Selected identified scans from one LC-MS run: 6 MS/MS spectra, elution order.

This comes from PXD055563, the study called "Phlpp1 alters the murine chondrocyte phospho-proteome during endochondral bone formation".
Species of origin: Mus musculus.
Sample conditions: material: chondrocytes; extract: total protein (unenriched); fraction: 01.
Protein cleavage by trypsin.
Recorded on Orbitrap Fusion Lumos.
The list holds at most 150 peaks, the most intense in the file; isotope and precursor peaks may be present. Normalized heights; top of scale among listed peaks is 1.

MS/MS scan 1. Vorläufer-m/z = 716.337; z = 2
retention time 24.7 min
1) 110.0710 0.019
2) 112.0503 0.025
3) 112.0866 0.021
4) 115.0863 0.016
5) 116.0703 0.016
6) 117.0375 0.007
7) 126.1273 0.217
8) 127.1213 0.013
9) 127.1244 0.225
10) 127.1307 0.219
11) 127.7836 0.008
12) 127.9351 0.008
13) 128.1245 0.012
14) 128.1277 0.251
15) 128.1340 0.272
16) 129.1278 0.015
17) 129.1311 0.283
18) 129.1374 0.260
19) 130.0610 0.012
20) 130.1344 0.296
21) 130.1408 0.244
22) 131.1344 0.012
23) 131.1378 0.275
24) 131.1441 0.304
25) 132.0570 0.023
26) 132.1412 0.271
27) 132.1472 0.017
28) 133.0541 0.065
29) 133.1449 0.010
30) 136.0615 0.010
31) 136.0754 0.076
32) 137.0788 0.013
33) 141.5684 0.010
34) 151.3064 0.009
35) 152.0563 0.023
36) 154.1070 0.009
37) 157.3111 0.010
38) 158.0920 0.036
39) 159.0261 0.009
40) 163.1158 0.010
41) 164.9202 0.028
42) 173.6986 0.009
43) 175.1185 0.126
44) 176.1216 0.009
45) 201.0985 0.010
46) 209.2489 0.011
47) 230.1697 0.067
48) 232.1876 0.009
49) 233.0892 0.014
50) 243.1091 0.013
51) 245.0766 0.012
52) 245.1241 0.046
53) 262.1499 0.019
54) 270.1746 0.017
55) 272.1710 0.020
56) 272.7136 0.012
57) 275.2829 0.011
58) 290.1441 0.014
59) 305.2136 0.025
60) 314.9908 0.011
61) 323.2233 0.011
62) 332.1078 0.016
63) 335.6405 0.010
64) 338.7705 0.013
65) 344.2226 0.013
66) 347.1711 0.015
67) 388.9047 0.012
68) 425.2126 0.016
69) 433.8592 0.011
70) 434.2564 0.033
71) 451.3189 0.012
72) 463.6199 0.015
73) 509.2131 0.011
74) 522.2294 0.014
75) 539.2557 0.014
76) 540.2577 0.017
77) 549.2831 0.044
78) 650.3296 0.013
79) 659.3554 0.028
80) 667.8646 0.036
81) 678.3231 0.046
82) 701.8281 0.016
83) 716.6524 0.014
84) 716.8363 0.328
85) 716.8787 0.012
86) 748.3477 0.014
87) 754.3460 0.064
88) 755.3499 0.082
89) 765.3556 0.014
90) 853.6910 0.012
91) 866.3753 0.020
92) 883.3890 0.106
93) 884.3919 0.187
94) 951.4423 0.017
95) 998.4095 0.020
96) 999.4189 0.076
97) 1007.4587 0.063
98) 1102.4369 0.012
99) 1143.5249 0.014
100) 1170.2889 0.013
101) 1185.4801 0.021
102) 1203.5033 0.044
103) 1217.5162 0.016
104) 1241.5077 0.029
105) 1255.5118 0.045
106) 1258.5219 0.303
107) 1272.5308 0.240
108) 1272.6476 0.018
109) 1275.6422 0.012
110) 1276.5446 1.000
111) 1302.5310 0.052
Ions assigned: [(175.12, "y1 +R"), (262.15, "y2 +S"), (425.21, "y3 +Y"), (539.26, "y5 +GG"), (754.35, "y7 +SQ"), (883.39, "y8 +E"), (998.41, "y9 +D"), (434.26, "b1 +(tmtpro)-E"), (549.28, "b2 +D"), (678.32, "b3 +E"), (765.36, "b4 +S"), (1007.46, "b7 +QGG"), (158.09, "y1-NH3"), (245.12, "y2-NH3"), (522.23, "y5-NH3"), (650.33, "a3"), (243.11, "QGG internal"), (332.11, "DES internal"), (112.09, "immonium R-NH3"), (136.08, "immonium Y"), (305.21, "cleaved tag"), (126.13, "reporter"), (127.12, "reporter"), (127.12, "reporter"), (127.13, "reporter"), (128.12, "reporter"), (128.13, "reporter"), (128.13, "reporter"), (129.13, "reporter"), (129.13, "reporter"), (129.14, "reporter"), (130.13, "reporter"), (130.14, "reporter"), (131.13, "reporter"), (131.14, "reporter"), (131.14, "reporter"), (132.14, "reporter"), (132.15, "reporter"), (133.14, "reporter"), (137.08, "immonium Y iso1"), (176.12, "y1 iso1")]
Candidate sequences:
1. (tmtpro)-EDESQGGYSR (99%)

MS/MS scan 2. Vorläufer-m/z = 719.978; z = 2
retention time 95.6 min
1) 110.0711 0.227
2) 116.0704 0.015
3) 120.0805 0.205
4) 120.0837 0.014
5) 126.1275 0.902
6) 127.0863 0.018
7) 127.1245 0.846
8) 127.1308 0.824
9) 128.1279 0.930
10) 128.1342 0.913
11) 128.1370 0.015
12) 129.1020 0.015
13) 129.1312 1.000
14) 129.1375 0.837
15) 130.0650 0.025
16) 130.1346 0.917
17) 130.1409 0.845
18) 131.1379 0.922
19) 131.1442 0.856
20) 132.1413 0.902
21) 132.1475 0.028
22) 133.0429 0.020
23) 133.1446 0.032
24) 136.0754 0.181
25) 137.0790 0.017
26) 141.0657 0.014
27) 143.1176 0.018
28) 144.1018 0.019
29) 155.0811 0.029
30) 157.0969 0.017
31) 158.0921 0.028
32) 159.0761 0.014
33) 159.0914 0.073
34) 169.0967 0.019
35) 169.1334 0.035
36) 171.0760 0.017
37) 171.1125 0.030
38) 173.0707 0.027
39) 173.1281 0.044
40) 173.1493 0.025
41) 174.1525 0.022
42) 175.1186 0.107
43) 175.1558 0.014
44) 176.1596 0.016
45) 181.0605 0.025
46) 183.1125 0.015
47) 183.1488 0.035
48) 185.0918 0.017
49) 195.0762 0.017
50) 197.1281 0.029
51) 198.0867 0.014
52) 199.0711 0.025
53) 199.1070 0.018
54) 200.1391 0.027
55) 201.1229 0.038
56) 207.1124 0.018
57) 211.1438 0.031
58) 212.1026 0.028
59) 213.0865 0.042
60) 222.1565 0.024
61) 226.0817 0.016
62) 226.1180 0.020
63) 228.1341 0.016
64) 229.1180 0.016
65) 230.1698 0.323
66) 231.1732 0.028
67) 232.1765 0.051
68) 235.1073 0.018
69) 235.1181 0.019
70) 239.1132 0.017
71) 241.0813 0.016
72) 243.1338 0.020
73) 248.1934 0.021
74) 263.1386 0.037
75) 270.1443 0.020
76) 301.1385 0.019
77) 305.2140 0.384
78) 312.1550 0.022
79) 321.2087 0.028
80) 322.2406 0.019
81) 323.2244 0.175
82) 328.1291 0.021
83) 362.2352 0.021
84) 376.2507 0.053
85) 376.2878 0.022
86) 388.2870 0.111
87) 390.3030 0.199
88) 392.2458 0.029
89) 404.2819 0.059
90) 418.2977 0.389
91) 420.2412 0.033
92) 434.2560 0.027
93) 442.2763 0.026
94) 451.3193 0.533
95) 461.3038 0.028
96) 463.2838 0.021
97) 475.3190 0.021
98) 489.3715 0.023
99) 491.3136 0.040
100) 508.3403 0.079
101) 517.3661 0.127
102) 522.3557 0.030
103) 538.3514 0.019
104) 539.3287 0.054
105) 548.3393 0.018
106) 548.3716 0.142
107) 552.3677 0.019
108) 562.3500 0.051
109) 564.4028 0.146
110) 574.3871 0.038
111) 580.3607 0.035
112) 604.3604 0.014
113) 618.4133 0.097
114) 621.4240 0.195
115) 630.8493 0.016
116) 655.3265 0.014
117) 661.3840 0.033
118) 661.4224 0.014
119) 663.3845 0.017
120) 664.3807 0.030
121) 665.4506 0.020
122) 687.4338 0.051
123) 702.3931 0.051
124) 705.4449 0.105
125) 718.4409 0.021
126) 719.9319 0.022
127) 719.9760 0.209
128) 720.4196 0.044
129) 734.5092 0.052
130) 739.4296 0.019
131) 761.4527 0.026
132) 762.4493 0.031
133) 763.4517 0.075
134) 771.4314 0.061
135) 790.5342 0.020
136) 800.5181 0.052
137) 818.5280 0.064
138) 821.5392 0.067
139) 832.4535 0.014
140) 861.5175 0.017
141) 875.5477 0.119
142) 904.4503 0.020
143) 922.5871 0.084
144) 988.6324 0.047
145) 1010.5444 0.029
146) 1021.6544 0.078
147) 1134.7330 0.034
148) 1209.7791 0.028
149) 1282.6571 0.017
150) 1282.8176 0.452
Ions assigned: [(451.32, "y1 +K(tmtpro)"), (564.40, "y2 +L"), (621.42, "y3 +G"), (734.51, "y4 +L"), (821.54, "y5 +S"), (922.59, "y6 +T"), (1021.65, "y7 +V"), (418.30, "b1 +(tmtpro)-I"), (517.37, "b2 +V"), (618.41, "b3 +T"), (705.44, "b4 +S"), (818.53, "b5 +L"), (875.55, "b6 +G"), (988.63, "b7 +L"), (687.43, "b4-H2O"), (800.52, "b5-H2O"), (390.30, "a1"), (489.37, "a2"), (790.53, "a5"), (719.98, "precursor^2"), (305.21, "cleaved tag"), (126.13, "reporter"), (127.12, "reporter"), (127.13, "reporter"), (128.13, "reporter"), (128.13, "reporter"), (128.14, "reporter"), (129.13, "reporter"), (129.14, "reporter"), (130.13, "reporter"), (130.14, "reporter"), (131.14, "reporter"), (131.14, "reporter"), (132.14, "reporter"), (132.15, "reporter"), (133.14, "reporter")]
Candidate sequences:
1. (tmtpro)-IVTSLGLK(tmtpro) (99%)

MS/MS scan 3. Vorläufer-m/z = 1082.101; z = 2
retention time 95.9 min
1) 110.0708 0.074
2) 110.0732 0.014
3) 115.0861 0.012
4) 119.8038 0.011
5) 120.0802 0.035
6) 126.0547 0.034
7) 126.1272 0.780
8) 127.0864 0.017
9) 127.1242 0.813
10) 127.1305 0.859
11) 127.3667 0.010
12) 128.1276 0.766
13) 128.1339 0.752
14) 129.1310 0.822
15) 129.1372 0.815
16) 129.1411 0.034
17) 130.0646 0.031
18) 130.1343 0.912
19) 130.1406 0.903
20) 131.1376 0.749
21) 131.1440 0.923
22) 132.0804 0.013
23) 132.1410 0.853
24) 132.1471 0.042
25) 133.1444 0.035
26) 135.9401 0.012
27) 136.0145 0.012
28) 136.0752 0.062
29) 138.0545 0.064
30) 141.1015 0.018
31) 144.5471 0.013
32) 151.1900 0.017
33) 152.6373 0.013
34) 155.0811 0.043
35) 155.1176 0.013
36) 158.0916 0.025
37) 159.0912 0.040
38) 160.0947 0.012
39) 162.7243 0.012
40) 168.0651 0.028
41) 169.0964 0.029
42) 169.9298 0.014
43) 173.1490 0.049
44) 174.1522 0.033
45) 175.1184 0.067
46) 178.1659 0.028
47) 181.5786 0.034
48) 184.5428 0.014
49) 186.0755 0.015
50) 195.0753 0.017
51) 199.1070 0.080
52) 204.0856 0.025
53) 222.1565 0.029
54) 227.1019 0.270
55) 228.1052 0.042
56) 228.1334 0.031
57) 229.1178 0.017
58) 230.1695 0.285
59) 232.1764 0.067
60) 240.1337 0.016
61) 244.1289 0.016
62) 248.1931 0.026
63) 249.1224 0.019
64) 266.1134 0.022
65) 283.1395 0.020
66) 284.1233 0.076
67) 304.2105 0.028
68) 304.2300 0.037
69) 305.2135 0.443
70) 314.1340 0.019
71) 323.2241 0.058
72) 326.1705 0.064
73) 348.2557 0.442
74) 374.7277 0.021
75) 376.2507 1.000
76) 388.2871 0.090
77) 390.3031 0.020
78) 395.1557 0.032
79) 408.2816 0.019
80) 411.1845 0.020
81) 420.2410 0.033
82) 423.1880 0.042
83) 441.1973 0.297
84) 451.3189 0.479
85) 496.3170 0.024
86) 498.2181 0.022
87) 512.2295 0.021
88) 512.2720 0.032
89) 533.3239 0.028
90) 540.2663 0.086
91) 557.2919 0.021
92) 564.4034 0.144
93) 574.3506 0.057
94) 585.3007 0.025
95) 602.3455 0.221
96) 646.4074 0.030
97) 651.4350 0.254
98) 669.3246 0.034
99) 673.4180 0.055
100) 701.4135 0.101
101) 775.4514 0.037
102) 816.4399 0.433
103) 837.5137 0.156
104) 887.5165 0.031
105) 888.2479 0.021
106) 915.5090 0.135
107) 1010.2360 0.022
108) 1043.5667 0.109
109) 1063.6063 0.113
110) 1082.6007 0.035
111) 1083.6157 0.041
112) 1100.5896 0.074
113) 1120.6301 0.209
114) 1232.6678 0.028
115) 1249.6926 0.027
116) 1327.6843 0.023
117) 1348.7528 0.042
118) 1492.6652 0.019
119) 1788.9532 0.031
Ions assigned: [(451.32, "y1 +K(tmtpro)"), (564.40, "y2 +L"), (651.44, "y3 +S"), (837.51, "y4 +W"), (1063.61, "y6 +PE"), (1120.63, "y7 +G"), (376.25, "b1 +(tmtpro)-A"), (602.35, "b3 +PE"), (701.41, "b4 +V"), (816.44, "b5 +D"), (915.51, "b6 +V"), (1043.57, "b7 +Q"), (1100.59, "b8 +G"), (348.26, "a1"), (574.35, "a3"), (673.42, "a4"), (887.52, "a6"), (127.09, "GP-CO internal"), (155.08, "GP internal"), (199.11, "PE-CO internal"), (227.10, "PE internal"), (228.13, "VQ internal"), (229.12, "EV internal"), (266.11, "GPE-H2O internal"), (283.14, "QGP internal"), (284.12, "GPE internal"), (326.17, "PEV internal"), (441.20, "PEVD internal"), (540.27, "PEVDV internal"), (159.09, "immonium W"), (305.21, "cleaved tag"), (126.13, "reporter"), (127.12, "reporter"), (127.13, "reporter"), (128.13, "reporter"), (128.13, "reporter"), (129.13, "reporter"), (129.14, "reporter"), (129.14, "reporter"), (130.13, "reporter"), (130.14, "reporter"), (131.14, "reporter"), (131.14, "reporter"), (132.14, "reporter"), (132.15, "reporter"), (133.14, "reporter"), (160.09, "immonium W iso1"), (228.11, "PE internal iso1")]
Candidate sequences:
1. (tmtpro)-APEVDVQGPEWSLK(tmtpro) (99%)

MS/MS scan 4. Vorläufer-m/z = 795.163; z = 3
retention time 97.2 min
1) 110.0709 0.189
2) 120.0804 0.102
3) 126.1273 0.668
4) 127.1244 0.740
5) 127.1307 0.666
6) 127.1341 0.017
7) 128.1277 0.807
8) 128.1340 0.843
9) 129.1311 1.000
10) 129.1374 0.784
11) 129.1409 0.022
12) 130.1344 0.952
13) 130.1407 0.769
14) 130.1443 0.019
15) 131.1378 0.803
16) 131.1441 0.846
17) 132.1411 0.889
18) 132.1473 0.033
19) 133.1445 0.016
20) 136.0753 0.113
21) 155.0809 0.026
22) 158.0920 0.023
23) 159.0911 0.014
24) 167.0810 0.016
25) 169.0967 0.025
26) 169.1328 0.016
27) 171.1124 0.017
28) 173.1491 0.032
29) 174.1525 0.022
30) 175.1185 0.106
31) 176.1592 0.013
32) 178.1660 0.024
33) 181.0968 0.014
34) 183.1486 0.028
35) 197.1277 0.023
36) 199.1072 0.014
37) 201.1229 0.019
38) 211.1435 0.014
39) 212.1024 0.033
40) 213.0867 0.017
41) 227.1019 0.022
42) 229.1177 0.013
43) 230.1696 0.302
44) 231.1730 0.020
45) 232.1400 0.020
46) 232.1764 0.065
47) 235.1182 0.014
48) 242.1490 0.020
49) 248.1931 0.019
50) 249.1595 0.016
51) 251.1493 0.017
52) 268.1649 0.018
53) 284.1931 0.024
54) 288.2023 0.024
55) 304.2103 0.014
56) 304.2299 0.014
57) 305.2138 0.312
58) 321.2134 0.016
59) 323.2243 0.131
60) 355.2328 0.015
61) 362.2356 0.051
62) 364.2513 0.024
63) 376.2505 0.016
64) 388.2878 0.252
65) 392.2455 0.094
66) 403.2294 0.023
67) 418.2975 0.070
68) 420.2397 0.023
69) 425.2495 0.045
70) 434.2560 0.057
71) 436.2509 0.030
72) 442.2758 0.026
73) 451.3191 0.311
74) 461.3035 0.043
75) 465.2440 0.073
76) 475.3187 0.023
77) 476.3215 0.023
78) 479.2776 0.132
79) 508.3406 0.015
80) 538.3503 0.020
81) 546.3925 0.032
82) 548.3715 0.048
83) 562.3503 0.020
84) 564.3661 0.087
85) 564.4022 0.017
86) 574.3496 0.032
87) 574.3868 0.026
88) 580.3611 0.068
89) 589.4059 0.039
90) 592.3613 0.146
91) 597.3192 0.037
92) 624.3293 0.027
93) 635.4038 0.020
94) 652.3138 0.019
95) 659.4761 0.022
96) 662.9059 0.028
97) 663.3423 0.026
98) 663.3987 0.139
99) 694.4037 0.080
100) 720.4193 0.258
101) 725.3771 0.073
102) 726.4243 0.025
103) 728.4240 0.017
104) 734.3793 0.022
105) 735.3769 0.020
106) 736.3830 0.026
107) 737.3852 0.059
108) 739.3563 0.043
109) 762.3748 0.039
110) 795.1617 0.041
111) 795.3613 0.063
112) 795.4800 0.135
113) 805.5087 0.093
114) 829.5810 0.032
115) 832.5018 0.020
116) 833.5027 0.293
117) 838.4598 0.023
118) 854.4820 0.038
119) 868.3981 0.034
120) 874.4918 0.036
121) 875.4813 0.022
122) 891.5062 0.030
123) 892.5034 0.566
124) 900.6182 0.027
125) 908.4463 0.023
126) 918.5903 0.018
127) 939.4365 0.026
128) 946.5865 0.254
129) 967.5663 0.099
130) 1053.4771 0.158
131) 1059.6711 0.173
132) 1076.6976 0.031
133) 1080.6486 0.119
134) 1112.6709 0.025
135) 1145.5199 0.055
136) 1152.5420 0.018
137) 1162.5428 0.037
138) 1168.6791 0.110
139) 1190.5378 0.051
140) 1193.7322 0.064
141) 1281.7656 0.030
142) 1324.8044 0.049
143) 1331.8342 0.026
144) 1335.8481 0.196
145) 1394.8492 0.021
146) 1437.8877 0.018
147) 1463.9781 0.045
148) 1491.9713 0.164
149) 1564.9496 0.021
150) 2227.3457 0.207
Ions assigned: [(451.32, "y1 +K(tmtpro)"), (580.36, "y2 +E"), (694.40, "y3 +N"), (892.50, "y5 +PT"), (1324.80, "y6 +K(tmtpro)"), (662.91, "y6^2"), (1437.89, "y7 +L"), (392.25, "b1 +(tmtpro)-S"), (479.28, "b2 +S"), (592.36, "b3 +I"), (663.40, "b4 +A"), (720.42, "b5 +G"), (833.50, "b6 +L"), (946.59, "b7 +L"), (1059.67, "b8 +L"), (1491.97, "b9 +K(tmtpro)"), (562.35, "y2-H2O"), (874.49, "y5-H2O"), (875.48, "y5-NH3"), (574.35, "b3-H2O"), (364.25, "a1"), (564.37, "a3"), (635.40, "a4"), (805.51, "a6"), (918.59, "a7"), (1463.98, "a9"), (795.16, "precursor^3"), (242.15, "IAG internal"), (355.23, "IAGL internal"), (659.48, "LLK(tmtpro) internal"), (305.21, "cleaved tag"), (126.13, "reporter"), (127.12, "reporter"), (127.13, "reporter"), (127.13, "reporter"), (128.13, "reporter"), (128.13, "reporter"), (129.13, "reporter"), (129.14, "reporter"), (129.14, "reporter"), (130.13, "reporter"), (130.14, "reporter"), (130.14, "reporter"), (131.14, "reporter"), (131.14, "reporter"), (132.14, "reporter"), (132.15, "reporter"), (133.14, "reporter")]
Candidate sequences:
1. (tmtpro)-SSIAGLLLK(tmtpro)PTNEK(tmtpro) (99%)

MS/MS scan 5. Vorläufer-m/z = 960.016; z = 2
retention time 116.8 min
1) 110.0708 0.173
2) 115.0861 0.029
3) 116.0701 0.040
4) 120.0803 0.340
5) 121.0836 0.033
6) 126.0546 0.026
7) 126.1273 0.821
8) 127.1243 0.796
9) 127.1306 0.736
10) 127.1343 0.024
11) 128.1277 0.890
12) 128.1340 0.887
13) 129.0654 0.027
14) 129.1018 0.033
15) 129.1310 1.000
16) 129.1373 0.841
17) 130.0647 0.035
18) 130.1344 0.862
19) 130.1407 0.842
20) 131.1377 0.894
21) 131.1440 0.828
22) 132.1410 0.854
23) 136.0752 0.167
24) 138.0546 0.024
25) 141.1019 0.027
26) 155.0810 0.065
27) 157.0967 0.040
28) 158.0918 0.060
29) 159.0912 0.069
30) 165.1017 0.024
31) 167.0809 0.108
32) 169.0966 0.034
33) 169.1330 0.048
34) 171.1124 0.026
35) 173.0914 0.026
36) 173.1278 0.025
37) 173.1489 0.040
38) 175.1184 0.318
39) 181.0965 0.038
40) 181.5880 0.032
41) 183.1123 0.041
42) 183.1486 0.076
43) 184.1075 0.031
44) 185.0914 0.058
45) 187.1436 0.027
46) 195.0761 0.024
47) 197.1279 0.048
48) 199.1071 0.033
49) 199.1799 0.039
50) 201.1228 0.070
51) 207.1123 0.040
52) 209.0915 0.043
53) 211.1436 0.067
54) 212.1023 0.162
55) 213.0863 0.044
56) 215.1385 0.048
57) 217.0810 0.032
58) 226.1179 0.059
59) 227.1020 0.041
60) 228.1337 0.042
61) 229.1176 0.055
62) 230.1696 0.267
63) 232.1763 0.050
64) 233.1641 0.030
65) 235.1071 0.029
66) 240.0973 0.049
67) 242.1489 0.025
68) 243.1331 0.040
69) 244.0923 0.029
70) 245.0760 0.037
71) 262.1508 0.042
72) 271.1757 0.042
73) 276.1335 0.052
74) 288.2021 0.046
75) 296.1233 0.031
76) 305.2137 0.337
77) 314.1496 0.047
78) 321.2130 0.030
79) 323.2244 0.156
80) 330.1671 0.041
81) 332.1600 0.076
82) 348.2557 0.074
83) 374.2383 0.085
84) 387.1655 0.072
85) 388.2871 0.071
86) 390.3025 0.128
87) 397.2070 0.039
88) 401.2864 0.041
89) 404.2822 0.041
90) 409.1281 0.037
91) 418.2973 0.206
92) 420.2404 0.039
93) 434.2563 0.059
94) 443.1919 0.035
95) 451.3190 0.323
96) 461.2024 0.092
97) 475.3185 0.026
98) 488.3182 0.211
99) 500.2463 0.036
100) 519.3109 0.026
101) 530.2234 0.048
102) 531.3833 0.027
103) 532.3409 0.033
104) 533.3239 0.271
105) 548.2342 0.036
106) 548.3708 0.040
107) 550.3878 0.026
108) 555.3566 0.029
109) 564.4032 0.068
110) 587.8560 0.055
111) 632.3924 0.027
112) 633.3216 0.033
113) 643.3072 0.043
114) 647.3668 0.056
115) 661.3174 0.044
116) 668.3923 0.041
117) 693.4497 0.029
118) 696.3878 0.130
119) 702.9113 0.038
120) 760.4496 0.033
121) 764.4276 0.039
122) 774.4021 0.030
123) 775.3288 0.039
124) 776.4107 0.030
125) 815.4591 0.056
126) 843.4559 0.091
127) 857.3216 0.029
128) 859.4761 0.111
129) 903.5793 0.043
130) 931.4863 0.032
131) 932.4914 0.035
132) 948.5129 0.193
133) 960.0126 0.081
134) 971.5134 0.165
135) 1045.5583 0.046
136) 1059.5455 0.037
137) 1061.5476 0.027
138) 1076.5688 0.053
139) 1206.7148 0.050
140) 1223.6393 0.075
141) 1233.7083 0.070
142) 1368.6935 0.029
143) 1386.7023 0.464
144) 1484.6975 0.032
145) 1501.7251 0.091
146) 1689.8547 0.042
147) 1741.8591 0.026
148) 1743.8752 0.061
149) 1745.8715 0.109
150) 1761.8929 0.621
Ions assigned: [(175.12, "y1 +R"), (288.20, "y2 +I"), (401.29, "y3 +L"), (488.32, "y4 +S"), (764.43, "y6 +FE"), (948.51, "y8 +PS"), (1076.57, "y9 +Q"), (1223.64, "y10 +F"), (1386.70, "y11 +Y"), (1501.73, "y12 +D"), (418.30, "b1 +(tmtpro)-L"), (533.32, "b2 +D"), (696.39, "b3 +Y"), (843.46, "b4 +F"), (971.51, "b5 +Q"), (158.09, "y1-NH3"), (271.18, "y2-NH3"), (931.49, "y8-NH3"), (1059.55, "y9-NH3"), (1368.69, "y11-H2O"), (1484.70, "y12-NH3"), (390.30, "a1"), (668.39, "a3"), (815.46, "a4"), (960.01, "precursor^2"), (314.15, "PSF-H2O internal"), (330.17, "ESL internal"), (332.16, "PSF internal"), (461.20, "PSFE internal"), (548.23, "PSFES internal"), (661.32, "PSFESL internal"), (120.08, "immonium F"), (136.08, "immonium Y"), (305.21, "cleaved tag"), (126.13, "reporter"), (127.12, "reporter"), (127.13, "reporter"), (127.13, "reporter"), (128.13, "reporter"), (128.13, "reporter"), (129.13, "reporter"), (129.14, "reporter"), (130.13, "reporter"), (130.14, "reporter"), (131.14, "reporter"), (131.14, "reporter"), (132.14, "reporter"), (121.08, "immonium F iso1"), (932.49, "y8-NH3 iso1")]
Candidate sequences:
1. (tmtpro)-LDYFQPSFESLIR (99%)

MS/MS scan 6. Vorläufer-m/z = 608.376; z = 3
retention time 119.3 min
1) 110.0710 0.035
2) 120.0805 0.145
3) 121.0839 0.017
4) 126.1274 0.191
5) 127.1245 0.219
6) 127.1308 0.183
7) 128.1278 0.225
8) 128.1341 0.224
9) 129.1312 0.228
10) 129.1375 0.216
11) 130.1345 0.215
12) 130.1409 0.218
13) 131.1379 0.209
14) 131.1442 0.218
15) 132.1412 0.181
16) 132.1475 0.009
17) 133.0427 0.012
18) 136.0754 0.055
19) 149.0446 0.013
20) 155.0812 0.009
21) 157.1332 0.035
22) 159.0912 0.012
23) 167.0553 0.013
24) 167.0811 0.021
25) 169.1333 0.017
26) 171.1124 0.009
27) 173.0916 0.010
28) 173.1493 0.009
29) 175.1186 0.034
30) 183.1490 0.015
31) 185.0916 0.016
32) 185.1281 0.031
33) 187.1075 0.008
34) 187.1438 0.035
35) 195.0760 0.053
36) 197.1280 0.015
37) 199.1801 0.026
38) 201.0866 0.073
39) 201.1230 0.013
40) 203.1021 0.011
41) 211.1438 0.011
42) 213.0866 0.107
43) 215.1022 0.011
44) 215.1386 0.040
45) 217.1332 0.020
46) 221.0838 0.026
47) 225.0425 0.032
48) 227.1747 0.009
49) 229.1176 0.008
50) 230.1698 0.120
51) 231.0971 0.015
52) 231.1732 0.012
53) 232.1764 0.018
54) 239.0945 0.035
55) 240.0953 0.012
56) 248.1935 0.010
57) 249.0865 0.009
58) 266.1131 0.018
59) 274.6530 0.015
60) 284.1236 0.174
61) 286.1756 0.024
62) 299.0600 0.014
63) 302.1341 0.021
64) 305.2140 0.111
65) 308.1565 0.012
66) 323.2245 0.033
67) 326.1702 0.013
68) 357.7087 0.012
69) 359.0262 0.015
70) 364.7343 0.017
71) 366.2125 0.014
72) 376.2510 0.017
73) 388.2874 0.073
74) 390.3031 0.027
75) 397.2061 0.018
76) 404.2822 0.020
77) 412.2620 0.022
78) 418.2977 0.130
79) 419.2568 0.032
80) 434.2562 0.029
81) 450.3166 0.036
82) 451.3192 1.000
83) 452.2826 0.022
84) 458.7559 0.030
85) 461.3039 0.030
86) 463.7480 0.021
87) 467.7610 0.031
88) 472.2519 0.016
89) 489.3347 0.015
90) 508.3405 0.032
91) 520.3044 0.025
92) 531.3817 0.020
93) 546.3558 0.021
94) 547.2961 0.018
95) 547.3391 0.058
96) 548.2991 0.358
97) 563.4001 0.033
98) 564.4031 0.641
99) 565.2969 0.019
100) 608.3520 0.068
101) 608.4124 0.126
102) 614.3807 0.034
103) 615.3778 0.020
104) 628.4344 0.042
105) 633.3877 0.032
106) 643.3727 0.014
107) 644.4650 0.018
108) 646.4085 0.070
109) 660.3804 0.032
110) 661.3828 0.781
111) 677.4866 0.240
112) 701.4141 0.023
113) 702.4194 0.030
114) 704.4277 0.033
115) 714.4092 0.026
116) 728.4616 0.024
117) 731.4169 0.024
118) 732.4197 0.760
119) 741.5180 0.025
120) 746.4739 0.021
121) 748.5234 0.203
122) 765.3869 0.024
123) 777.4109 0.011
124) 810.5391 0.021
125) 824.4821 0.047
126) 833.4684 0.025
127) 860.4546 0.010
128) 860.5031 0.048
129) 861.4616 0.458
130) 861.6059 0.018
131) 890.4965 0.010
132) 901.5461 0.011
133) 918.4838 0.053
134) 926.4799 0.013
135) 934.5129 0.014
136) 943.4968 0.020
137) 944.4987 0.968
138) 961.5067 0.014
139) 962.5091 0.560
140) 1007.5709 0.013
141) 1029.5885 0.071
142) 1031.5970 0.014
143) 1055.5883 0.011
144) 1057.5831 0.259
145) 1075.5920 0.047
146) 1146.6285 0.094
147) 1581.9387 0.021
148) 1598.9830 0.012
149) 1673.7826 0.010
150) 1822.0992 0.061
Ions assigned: [(451.32, "y1 +K(tmtpro)"), (564.40, "y2 +L"), (677.49, "y3 +L"), (748.52, "y4 +A"), (861.61, "y5 +L"), (546.36, "y7^2 +ET"), (419.26, "b1 +(tmtpro)-N"), (548.30, "b2 +E"), (661.38, "b3 +L"), (732.42, "b4 +A"), (861.46, "b5 +E"), (962.51, "b6 +T"), (1075.59, "b7 +L"), (1146.63, "b8 +A"), (643.37, "b3-H2O"), (714.41, "b4-H2O"), (944.50, "b6-H2O"), (1057.58, "b7-H2O"), (520.30, "a2"), (633.39, "a3"), (704.43, "a4"), (833.47, "a5"), (934.51, "a6"), (157.13, "LA-CO internal"), (173.09, "AE-CO internal"), (185.13, "LA internal"), (187.14, "TL-CO internal"), (197.13, "TL-H2O internal"), (199.18, "LL-CO internal"), (201.09, "AE internal"), (203.10, "ET-CO internal"), (213.09, "ET-H2O internal"), (215.14, "TL internal"), (227.17, "LL internal"), (231.10, "ET internal"), (284.12, "AET-H2O internal"), (286.18, "TLA internal"), (302.13, "AET internal"), (305.21, "cleaved tag"), (126.13, "reporter"), (127.12, "reporter"), (127.13, "reporter"), (128.13, "reporter"), (128.13, "reporter"), (129.13, "reporter"), (129.14, "reporter"), (130.13, "reporter"), (130.14, "reporter"), (131.14, "reporter"), (131.14, "reporter"), (132.14, "reporter"), (132.15, "reporter")]
Candidate sequences:
1. (tmtpro)-NELAETLALLK(tmtpro) (99%)